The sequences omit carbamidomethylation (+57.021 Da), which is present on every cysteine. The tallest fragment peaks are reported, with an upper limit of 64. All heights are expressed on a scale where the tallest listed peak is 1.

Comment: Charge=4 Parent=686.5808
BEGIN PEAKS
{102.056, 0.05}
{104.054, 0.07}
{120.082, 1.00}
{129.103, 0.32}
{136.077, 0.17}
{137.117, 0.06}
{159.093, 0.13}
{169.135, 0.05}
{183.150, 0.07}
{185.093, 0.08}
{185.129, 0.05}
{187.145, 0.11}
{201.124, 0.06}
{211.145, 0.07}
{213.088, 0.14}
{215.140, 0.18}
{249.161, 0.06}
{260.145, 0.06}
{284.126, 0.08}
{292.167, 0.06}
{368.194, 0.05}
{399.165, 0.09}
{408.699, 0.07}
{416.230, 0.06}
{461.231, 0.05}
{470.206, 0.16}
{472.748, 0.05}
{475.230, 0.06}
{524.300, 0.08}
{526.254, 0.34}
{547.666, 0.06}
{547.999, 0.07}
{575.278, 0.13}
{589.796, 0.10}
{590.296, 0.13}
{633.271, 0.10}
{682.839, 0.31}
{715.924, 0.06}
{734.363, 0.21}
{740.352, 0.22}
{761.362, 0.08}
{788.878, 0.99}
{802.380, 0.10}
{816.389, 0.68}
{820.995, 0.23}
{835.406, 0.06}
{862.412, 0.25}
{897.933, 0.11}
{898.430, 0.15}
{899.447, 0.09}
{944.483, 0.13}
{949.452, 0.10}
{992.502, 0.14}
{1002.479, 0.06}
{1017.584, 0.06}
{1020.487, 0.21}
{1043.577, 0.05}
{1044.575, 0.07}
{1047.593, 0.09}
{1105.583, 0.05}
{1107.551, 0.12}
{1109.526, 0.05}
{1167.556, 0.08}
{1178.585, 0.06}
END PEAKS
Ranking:
1. MKTPADTGFAFPDWAYKPESSPGSR (prob. 99%)
Formula: C124H179N31O38S
Theoretical neutral mass: 2742.2748 Da
Error: +7.0 ppm
Bonds covered: 13 of 24
From protein: ETS domain-containing transcription factor ERF (ERF, P50548)
Residues: 1-25
Protein's organism: Homo sapiens
Neutral mass: 2742.294 Da
Residues the ladder does not order: M1-K2, T3-G8, P18-E19, P22-R25
Annotated peaks:
  416.230 y_4+
  590.296 y_6+ +SS
  816.389 y_8+ +PE
  408.699 y_8++
  944.483 y_9+ +K
  472.748 y_9++
  1107.551 y_10+ +Y
  1178.585 y_11+ +A
  589.796 y_11++
  682.839 y_12++ +W
  740.352 y_13++ +D
  788.878 y_14++ +P
  526.254 y_14+++
  862.412 y_15++ +F
  575.278 y_15+++
  897.933 y_16++ +A
  260.145 b_2+ +MK
  802.380 b_8+
  949.452 b_9+ +F
  475.230 b_9++
  1020.487 b_10+ +A
  1167.556 b_11+ +F
  1002.479 b_10-H2O+
  185.093 int(SP)
  213.088 int(PD)
  284.126 int(PAD)
  292.167 int(YK)
  399.165 int(PDW)
  470.206 int(PDWA)
  633.271 int(PDWAY)
  761.362 int(PDWAYK)
  102.056 imm E
  104.054 imm M
  120.082 imm F
  136.077 imm Y
  159.093 imm W
  898.430 y_16++ isotope

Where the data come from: Organism of origin: Homo sapiens. Recorded for this sample: extract: whole proteome; method: triplex SILAC (light/medium/heavy), basic reversed-phase fractionation, Q Exactive; silac mix: light DMSO, medium lenalidomide 1 uM, heavy lenalidomide 10 uM; fraction: 20. Digestion protease: trypsin. Fragment ions were generated by HCD.